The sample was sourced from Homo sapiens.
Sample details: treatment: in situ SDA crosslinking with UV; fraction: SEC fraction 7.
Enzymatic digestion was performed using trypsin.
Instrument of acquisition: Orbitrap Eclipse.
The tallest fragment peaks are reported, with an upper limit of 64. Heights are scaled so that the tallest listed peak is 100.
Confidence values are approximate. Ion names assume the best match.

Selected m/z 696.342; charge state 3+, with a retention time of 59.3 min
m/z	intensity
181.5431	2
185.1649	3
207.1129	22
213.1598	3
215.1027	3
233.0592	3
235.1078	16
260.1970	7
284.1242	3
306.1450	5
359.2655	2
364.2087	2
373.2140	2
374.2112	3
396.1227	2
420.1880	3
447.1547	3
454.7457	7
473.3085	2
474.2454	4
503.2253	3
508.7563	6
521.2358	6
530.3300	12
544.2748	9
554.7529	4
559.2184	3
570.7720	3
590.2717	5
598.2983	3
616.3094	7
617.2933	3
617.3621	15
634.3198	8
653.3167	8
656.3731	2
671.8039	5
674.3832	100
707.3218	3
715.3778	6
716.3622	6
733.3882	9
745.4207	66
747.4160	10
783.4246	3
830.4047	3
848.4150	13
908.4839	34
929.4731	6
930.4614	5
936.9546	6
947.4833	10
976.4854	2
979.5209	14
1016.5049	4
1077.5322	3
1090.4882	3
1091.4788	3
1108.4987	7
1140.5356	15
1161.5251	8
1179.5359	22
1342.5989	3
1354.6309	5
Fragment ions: no ion series assigned
Match: none found
Neutral mass: 2086.004 Da